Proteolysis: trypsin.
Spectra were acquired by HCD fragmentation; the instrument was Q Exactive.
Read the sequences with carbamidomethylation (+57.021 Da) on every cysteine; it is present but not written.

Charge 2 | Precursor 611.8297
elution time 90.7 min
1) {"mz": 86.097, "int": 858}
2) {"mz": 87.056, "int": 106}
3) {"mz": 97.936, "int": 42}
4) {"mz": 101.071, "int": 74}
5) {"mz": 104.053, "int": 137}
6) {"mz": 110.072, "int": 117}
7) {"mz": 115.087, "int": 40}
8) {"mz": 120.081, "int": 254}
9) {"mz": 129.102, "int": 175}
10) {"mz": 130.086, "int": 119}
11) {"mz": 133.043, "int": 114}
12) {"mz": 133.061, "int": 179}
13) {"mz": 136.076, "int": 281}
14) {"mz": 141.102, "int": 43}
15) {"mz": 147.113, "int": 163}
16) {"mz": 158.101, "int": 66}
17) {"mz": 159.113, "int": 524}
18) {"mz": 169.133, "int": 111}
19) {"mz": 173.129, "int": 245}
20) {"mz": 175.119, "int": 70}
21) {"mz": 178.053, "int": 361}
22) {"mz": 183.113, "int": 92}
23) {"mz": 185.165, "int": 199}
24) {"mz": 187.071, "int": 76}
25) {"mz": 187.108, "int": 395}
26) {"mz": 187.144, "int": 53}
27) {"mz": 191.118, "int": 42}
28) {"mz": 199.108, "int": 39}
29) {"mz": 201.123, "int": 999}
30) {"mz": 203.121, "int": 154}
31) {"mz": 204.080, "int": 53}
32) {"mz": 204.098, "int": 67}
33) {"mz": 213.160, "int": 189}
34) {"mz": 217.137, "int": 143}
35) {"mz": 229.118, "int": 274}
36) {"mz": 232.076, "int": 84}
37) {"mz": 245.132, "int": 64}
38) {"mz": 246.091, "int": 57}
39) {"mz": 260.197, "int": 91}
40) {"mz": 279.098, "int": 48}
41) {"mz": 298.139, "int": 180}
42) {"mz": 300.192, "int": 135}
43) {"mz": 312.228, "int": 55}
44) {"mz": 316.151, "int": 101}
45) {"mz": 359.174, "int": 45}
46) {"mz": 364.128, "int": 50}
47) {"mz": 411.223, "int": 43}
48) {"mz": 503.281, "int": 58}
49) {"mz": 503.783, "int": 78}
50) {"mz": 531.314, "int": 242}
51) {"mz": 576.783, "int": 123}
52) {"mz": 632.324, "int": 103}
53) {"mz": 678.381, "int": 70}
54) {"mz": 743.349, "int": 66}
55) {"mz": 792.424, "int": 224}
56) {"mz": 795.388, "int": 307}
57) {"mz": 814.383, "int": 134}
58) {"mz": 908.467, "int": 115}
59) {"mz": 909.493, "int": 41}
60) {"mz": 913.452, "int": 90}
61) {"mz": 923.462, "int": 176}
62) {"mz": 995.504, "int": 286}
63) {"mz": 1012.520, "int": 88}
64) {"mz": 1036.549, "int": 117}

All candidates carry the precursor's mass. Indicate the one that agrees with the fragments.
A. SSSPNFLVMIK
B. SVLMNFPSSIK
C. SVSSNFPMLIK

B, SVLMNFPSSIK.

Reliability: 99%
Fragment assignments: 86.097 -> immonium L/I, 159.113 -> a2, 187.108 -> b2, 120.081 -> immonium F, 531.314 -> y5, 792.424 -> y7, 923.462 -> y8, 129.102 -> y1-H2O, 147.113 -> y1, 104.053 -> immonium M, 300.192 -> b3, 130.086 -> y1-NH3, 1036.549 -> y9, 87.056 -> immonium N, 260.197 -> y2, 678.381 -> y6, 359.174 -> LMN internal